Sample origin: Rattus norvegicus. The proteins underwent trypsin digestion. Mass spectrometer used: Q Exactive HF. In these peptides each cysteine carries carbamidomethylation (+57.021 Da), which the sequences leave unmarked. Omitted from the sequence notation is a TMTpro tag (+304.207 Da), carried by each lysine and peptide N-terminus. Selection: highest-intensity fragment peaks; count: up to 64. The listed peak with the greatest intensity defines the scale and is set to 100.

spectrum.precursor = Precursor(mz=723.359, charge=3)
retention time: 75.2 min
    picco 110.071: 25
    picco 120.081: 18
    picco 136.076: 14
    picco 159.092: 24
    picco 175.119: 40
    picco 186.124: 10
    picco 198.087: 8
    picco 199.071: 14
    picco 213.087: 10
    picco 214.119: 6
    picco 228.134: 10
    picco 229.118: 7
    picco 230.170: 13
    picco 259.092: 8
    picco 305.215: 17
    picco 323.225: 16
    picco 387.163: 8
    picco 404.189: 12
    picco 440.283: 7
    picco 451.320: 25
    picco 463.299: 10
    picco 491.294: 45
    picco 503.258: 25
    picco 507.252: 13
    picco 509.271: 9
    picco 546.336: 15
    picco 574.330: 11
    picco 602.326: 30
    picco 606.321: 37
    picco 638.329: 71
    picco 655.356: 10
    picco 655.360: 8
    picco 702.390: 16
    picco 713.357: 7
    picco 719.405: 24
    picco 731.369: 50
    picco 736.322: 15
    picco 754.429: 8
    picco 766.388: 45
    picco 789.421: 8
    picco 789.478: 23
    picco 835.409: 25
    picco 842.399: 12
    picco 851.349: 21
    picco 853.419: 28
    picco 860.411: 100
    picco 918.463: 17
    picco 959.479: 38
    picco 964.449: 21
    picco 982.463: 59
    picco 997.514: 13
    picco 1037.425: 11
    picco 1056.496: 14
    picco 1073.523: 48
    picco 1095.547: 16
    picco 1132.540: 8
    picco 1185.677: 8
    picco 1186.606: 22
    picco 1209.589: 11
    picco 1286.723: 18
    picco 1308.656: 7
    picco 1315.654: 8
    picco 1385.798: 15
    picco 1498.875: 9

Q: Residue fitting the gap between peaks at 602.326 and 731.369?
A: Between the peaks lies a gap of 129.043, matching glutamate (E), for which the residue mass is 129.043.

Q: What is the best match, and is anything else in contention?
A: WM[Oxidation]QSELNVEEVVNDR (confidence 0.99)

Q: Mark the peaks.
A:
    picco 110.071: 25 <unknown>
    picco 120.081: 18 <unknown>
    picco 136.076: 14 <unknown>
    picco 159.092: 24 <Imm-W>
    picco 175.119: 40 <y1>
    picco 186.124: 10 <internal-NV-CO>
    picco 198.087: 8 <unknown>
    picco 199.071: 14 <unknown>
    picco 213.087: 10 <unknown>
    picco 214.119: 6 <internal-NV>
    picco 228.134: 10 <internal-LN>
    picco 229.118: 7 <internal-VE>
    picco 230.170: 13 <unknown>
    picco 259.092: 8 <internal-EE>
    picco 305.215: 17 <cleaved tag>
    picco 323.225: 16 <unknown>
    picco 387.163: 8 <y3-NH3>
    picco 404.189: 12 <y3>
    picco 440.283: 7 <unknown>
    picco 451.320: 25 <unknown>
    picco 463.299: 10 <a1>
    picco 491.294: 45 <b1>
    picco 503.258: 25 <y4>
    picco 507.252: 13 <unknown>
    picco 509.271: 9 <unknown>
    picco 546.336: 15 <unknown>
    picco 574.330: 11 <b2-CH4SO>
    picco 602.326: 30 <y5>
    picco 606.321: 37 <unknown>
    picco 638.329: 71 <b2>
    picco 655.356: 10 <unknown>
    picco 655.360: 8 <unknown>
    picco 702.390: 16 <b3-CH4SO>
    picco 713.357: 7 <y6-H2O>
    picco 719.405: 24 <unknown>
    picco 731.369: 50 <y6>
    picco 736.322: 15 <unknown>
    picco 754.429: 8 <unknown>
    picco 766.388: 45 <b3>
    picco 789.421: 8 <b4-CH4SO>
    picco 789.478: 23 <unknown>
    picco 835.409: 25 <b4-H2O>
    picco 842.399: 12 <y7-H2O>
    picco 851.349: 21 <unknown>
    picco 853.419: 28 <b4>
    picco 860.411: 100 <y7>
    picco 918.463: 17 <b5-CH4SO>
    picco 959.479: 38 <y8>
    picco 964.449: 21 <b5-H2O>
    picco 982.463: 59 <b5>
    picco 997.514: 13 <unknown>
    picco 1037.425: 11 <unknown>
    picco 1056.496: 14 <y9-NH3>
    picco 1073.523: 48 <y9>
    picco 1095.547: 16 <b6>
    picco 1132.540: 8 <unknown>
    picco 1185.677: 8 <unknown>
    picco 1186.606: 22 <y10>
    picco 1209.589: 11 <b7>
    picco 1286.723: 18 <unknown>
    picco 1308.656: 7 <b8>
    picco 1315.654: 8 <y11>
    picco 1385.798: 15 <unknown>
    picco 1498.875: 9 <unknown>